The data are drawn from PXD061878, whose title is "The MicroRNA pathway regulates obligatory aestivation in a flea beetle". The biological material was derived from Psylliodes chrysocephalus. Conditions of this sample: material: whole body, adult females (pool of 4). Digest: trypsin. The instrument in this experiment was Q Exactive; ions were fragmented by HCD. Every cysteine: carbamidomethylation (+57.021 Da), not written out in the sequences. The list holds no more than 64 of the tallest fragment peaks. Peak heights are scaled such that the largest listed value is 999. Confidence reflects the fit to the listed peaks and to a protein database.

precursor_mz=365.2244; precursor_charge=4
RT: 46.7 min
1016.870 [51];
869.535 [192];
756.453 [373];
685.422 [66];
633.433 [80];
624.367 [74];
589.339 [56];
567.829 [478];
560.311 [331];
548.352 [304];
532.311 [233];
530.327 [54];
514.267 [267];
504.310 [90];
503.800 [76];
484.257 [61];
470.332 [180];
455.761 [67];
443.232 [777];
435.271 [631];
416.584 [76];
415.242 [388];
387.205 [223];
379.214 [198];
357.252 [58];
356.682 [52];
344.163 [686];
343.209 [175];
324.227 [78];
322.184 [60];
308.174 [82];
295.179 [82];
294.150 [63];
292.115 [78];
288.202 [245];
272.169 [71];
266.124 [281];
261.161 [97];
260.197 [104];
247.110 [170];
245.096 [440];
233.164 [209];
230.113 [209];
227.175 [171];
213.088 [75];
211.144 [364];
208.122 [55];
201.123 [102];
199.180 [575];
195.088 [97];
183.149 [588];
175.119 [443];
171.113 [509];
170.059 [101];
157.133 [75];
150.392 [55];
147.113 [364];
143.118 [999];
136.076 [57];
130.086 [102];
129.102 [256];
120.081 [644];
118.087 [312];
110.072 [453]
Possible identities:
- PLLAGHIAHLFIR (confidence 0.99)
Calculated monoisotopic mass: 1456.8667 Da
Precursor mass error: +1.2 ppm
Matched intensity: 40%
Backbone bonds with an ion: 11 of 12
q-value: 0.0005
Taxon: Psylliodes chrysocephalus
Observed mass: 1456.868 Da
Peptide ends: one end was not made by the enzyme
Peak assignments:
imm H	110.072
imm F	120.081
y1	175.119
a2	183.149
b2	211.144
int. AGH	266.124
y2	288.202
b6 2+	295.179
int. HIA	322.184
b3	324.227
y5 2+	343.209
y11 3+	416.584
y3	435.271
b9 2+	455.761
y8 2+	503.800
y9 2+	532.311
y4	548.352
y10 2+	567.829
b6	589.339
y11 2+	624.367
y6	756.453
y7	869.535